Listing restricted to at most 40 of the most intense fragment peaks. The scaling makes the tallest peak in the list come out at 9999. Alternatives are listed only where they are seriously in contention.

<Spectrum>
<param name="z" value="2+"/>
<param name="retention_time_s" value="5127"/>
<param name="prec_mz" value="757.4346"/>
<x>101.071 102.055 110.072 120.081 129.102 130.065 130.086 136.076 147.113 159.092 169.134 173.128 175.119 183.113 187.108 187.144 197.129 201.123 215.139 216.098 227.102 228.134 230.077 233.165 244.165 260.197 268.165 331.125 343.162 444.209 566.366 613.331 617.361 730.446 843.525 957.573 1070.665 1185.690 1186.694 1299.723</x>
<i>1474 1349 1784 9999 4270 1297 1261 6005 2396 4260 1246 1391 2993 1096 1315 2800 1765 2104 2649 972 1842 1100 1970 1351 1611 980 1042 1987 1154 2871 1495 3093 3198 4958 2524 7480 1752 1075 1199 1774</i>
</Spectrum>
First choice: LTNDINLITEVLR
Match probability: 99%
Modifications: none
Precursor error: +2.3 ppm
Intensity explained: 43%
Bonds covered: 8 of 12
Protein match: La-related protein Larp4B (Larp4B, Q9I7T7)
Position in protein: 315-327
Precursor neutral mass: 1512.855 Da
Residues whose order the peaks leave open: L1-T2, T9-L12
Peak assignments:
* 102.055 = imm E
* 175.119 = y(1)
* 187.144 = a(2)
* 197.129 = b(2)-H2O
* 215.139 = b(2)
* 331.125 = int(TND)
* 343.162 = int(NDI)
* 444.209 = b(4)
* 617.361 = y(5)
* 730.446 = y(6)
* 843.525 = y(7)
* 957.573 = y(8)
* 1070.665 = y(9)
* 1185.690 = y(10)
* 1186.694 = y(10) M+1
* 1299.723 = y(11)

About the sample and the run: The analysed material came from Drosophila melanogaster. The digesting enzyme was trypsin. Instrument and fragmentation method: Q Exactive, HCD.